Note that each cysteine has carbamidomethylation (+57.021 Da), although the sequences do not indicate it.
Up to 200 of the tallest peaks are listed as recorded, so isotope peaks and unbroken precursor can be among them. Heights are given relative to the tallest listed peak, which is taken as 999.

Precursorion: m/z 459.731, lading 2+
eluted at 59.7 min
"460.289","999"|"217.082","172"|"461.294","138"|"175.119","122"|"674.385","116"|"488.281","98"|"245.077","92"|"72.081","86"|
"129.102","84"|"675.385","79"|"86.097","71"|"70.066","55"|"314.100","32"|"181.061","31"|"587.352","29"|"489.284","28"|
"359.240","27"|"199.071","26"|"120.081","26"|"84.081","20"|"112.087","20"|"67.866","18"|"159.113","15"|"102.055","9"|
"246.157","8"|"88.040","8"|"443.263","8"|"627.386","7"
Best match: DESVELAR (confident)
Mods: none | Molecular formula: C37H63N11O16 | Explained intensity: 41% | Cleavages seen: 6 of 7 | Source protein: Formate-dependent phosphoribosylglycinamide formyltransferase (purT, Q88MW1) | Residues: 372-379 | Protein's organism: Pseudomonas putida | Stretches of unproven order: D1-E2
Explained peaks:
a2 217.082
y1 175.119
y6 674.385
y4 488.281
b2 245.077
imm. V 72.081
y6 13C 675.385
imm. L/I 86.097
b3-H2O 314.100
y5 587.352
y4 13C 489.284
y3 359.240
imm. R-NH3 112.087
imm. E 102.055
y2 246.157
a1 88.040

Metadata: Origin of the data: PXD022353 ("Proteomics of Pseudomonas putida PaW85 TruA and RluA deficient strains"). The biological source of the sample is Pseudomonas putida KT2440. Sample details: strain: PaW85 (KT2440 isogenic); material: whole cells; genotype: truA deletion; medium: M9 glucose + casamino acids; time: mid-log phase. The protease used was trypsin. Data were collected on LTQ Orbitrap XL.